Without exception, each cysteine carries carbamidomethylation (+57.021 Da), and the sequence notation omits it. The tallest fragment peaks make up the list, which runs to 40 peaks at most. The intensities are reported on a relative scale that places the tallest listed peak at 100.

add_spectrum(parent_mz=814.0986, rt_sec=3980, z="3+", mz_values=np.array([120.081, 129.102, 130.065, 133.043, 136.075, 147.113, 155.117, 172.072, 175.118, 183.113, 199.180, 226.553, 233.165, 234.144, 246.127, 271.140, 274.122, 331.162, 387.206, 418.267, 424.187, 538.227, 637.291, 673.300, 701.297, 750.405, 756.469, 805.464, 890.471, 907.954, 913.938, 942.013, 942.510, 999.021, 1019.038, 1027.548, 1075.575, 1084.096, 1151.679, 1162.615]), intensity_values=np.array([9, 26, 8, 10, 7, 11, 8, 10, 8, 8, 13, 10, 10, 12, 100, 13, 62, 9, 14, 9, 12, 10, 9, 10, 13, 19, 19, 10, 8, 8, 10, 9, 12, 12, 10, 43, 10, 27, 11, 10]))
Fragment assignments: [(246.127, "a2"), (274.122, "b2"), (1027.548, "y19^2"), (1084.096, "y20^2"), (129.102, "y1-H2O"), (387.206, "b3"), (942.510, "y17^2 iso1"), (234.144, "y2"), (147.113, "y1"), (1151.679, "y10"), (1019.038, "y19-NH3^2"), (133.043, "a1"), (1075.575, "y20-NH3^2"), (172.072, "internal GN"), (942.013, "y17^2"), (418.267, "y4")]
Rank 1: CLIGNSATETNKHLEILQALSK
Confidence: 0.90
PTMs: only the fixed ones
Formula: C104H178N30O35S
Intensity explained: 60%
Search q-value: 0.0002
Observed mass: 2439.274 Da

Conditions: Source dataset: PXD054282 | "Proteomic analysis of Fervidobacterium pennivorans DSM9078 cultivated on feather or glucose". The sample was sourced from Fervidobacterium pennivorans DSM 9078. Recorded for this sample: strain: DSM 9078; genome: CP003260. The protease here was trypsin. Mass spectrometer used: Orbitrap Exploris 480.